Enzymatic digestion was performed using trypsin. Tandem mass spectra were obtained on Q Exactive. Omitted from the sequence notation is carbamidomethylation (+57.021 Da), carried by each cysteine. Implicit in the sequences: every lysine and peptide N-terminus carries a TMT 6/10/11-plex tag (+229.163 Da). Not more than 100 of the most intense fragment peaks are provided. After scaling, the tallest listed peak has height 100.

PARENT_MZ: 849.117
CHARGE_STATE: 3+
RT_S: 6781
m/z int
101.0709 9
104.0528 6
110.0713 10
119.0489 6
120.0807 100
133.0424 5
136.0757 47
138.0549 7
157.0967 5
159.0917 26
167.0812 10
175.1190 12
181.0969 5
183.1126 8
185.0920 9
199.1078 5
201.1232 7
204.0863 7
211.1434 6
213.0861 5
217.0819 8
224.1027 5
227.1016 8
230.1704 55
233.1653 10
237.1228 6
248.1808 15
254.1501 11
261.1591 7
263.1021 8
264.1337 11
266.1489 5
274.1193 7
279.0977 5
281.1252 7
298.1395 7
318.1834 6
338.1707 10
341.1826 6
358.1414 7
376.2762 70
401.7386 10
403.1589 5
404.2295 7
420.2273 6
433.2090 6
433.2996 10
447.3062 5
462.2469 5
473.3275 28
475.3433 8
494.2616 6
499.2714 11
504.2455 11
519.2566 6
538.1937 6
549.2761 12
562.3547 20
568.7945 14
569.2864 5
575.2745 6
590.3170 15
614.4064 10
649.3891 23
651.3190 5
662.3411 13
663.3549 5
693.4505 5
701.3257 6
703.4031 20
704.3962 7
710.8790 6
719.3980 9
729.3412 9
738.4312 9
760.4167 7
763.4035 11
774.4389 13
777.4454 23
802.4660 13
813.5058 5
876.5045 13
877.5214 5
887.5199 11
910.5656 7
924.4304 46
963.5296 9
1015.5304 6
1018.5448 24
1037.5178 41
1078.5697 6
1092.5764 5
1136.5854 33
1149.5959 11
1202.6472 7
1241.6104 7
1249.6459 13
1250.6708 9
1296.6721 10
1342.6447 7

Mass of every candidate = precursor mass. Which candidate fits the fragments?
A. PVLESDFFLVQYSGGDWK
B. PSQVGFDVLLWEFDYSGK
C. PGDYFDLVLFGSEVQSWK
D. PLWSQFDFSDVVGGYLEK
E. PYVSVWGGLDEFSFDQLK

C; PGDYFDLVLFGSEVQSWK.

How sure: near certain, 99%
Annotation: 101.0709 is immonium Q, 120.0807 is immonium F, 136.0757 is immonium Y, 159.0917 is immonium W, 217.0819 is internal SE, 230.1704 is cleaved tag, 233.1653 is internal LF-CO, 261.1591 is internal LF, 263.1021 is internal FD, 274.1193 is internal SW, 279.0977 is internal DY, 318.1834 is internal LFG, 376.2762 is y1, 499.2714 is b3, 562.3547 is y2, 649.3891 is y3, 662.3411 is b4, 760.4167 is y4-NH3, 777.4454 is y4, 802.4660 is y12-H2O(2+), 876.5045 is y5, 924.4304 is b6, 1015.5304 is y15-NH3(2+), 1037.5178 is b7, 1092.5764 is y7, 1136.5854 is b8, 1149.5959 is y8, 1249.6459 is b9, 1296.6721 is y9